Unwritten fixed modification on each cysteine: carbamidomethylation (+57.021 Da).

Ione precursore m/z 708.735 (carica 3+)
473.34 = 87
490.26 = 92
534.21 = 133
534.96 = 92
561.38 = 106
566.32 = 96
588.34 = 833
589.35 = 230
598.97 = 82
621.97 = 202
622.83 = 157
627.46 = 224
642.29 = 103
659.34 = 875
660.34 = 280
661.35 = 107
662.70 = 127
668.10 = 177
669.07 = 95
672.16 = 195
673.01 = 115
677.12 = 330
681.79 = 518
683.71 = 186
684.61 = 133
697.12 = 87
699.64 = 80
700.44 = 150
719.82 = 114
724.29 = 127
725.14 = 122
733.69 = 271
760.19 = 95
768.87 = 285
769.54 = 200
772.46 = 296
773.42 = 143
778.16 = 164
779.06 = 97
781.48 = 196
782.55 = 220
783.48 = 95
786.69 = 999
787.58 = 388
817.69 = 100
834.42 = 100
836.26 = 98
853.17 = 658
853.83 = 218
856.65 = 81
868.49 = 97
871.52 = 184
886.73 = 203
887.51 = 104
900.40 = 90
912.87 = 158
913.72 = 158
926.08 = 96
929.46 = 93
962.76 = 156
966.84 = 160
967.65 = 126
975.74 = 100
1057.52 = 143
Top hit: VTVNGVDMKLPVVLAN[Deamidated]GQIR
Confidence: 95%
Chemical formula: C93H162N26O28S
Calculated monoisotopic mass: 2123.1773 Da
Share of listed intensity explained: 34%
Cleavages seen: 9 of 19
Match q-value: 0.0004
From protein: IgGFc-binding protein (FCGBP, Q9Y6R7)
Protein's organism: Homo sapiens
Observed mass: 2123.183 Da
Identified fragments:
473.34 = 87 [y(4)]
490.26 = 92 [none]
534.21 = 133 [none]
534.96 = 92 [none]
561.38 = 106 [none]
566.32 = 96 [none]
588.34 = 833 [y(5)]
589.35 = 230 [y(5) 13C]
598.97 = 82 [none]
621.97 = 202 [none]
622.83 = 157 [none]
627.46 = 224 [b(12)^2+]
642.29 = 103 [y(6)-NH3 or y(18)^3+]
659.34 = 875 [y(6)]
660.34 = 280 [y(6) 13C]
661.35 = 107 [none]
662.70 = 127 [none]
668.10 = 177 [none]
669.07 = 95 [none]
672.16 = 195 [none]
673.01 = 115 [none]
677.12 = 330 [b(13)^2+]
681.79 = 518 [none]
683.71 = 186 [none]
684.61 = 133 [none]
697.12 = 87 [none]
699.64 = 80 [none]
700.44 = 150 [none]
719.82 = 114 [none]
724.29 = 127 [none]
725.14 = 122 [none]
733.69 = 271 [b(14)^2+]
760.19 = 95 [none]
768.87 = 285 [none]
769.54 = 200 [none]
772.46 = 296 [y(7)]
773.42 = 143 [y(7) 13C]
778.16 = 164 [y(14)^2+]
779.06 = 97 [none]
781.48 = 196 [none]
782.55 = 220 [none]
783.48 = 95 [none]
786.69 = 999 [none]
787.58 = 388 [none]
817.69 = 100 [none]
834.42 = 100 [none]
836.26 = 98 [none]
853.17 = 658 [none]
853.83 = 218 [none]
856.65 = 81 [none]
868.49 = 97 [none]
871.52 = 184 [y(8)]
886.73 = 203 [none]
887.51 = 104 [none]
900.40 = 90 [none]
912.87 = 158 [none]
913.72 = 158 [none]
926.08 = 96 [none]
929.46 = 93 [none]
962.76 = 156 [y(18)^2+]
966.84 = 160 [none]
967.65 = 126 [none]
975.74 = 100 [b(19)^2+]
1057.52 = 143 [b(10)]

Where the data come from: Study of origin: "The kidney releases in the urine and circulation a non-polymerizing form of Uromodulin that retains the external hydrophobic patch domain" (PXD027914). Species of origin: Homo sapiens. Experimental condition: method: Orbitrap Fusion Lumos, trypsin digest, CID. The digesting enzyme was trypsin. Precursors were fragmented using CID. MS2 resolution: low (0.5 m/z tolerance).